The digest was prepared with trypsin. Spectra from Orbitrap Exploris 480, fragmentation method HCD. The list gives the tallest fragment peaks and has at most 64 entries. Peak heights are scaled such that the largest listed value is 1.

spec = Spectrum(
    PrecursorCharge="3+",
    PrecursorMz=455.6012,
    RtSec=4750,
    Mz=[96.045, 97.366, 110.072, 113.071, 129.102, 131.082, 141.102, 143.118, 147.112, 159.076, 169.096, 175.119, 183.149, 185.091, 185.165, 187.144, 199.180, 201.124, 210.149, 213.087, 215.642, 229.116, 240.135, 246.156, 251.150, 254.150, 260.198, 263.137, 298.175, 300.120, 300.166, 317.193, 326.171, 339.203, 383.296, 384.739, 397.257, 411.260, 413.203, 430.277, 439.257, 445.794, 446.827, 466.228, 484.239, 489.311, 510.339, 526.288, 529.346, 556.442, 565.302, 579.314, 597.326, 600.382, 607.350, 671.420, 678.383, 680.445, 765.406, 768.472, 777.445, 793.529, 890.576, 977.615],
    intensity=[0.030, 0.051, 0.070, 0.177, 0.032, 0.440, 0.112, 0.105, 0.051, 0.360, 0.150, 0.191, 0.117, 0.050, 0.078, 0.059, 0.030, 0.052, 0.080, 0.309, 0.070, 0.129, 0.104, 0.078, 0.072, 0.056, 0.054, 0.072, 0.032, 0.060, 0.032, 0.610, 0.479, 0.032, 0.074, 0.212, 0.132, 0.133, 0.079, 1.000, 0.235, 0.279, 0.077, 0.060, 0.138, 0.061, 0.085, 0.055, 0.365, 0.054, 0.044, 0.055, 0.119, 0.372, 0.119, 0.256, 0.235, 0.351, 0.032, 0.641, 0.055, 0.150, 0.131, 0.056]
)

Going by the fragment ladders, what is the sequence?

With m/z 455.6012 and charge 3+, the precursor has a neutral mass of 1363.782 Da.

The y-ion series, read from the C-terminus, with a start of 19.018 (water plus a proton):
y1 175.119: +156.101 = R
y2 246.156: +71.037 = A
y3 317.193: +71.037 = A
y4 430.277: +113.084 = L/I
y5 529.346: +99.069 = V
y6 600.382: +71.036 = A
y7 671.420: +71.038 = A
y8 768.472: +97.052 = P
The last y ion falls 596.32 short of MH+, which corresponds to residues not identified by this step

Stepping through the b ions from the N-terminus, beginning from a proton (1.007):
b2 159.076: +158.069 = possibly A + S, or G + T
b ion 484.239: +325.163 = residues not identified by this step
b ion 597.326: +113.087 = L/I
b ion 765.406: +168.080 = possibly A + P

These steps get as far as {158.069}{325.163}LPAAVLAAR, leaving the gaps open. L stands for leucine or isoleucine, which have the same mass.

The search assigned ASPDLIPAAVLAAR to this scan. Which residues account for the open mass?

Gap 158.069 -> AS (158.069)
Gap 325.163 -> PDL (325.164)
Total: 1363.782 Da calculated, 1363.782 Da from the precursor.

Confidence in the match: very strong, 99%
Fragment ions:
- y4, 430.277
- y8, 768.472
- y3, 317.193
- internal-PDL, 326.171
- a2, 131.082
- y6, 600.382
- y5, 529.346
- b2, 159.076
- internal-PD, 213.087
- y7, 671.420
- internal-PDLI, 439.257
- y8(2+), 384.739
- y1, 175.119
- internal-PA, 169.096
- b5, 484.239
- internal-DL, 229.116
- b6, 597.326
- internal-PA-28, 141.102
- internal-PAA, 240.135
- internal-SPDL, 413.203
- y2, 246.156
- y4(2+), 215.642
- y10-17(2+), 489.311
- b5-18, 466.228
- internal-SPD, 300.120
- y10-17, 977.615
- b6-18, 579.314
- internal-DL-28, 201.124
- internal-SP, 185.091
- b8, 765.406
- y3-17, 300.166
- internal-PAAV, 339.203
Apparently also in the isolation window: GTLDSPLGLIHLK/3 at m/z 455.27, with y1 147.112, y2 260.198, y3 397.257, y4 510.339, y6 680.445, y7 793.529, y8 890.576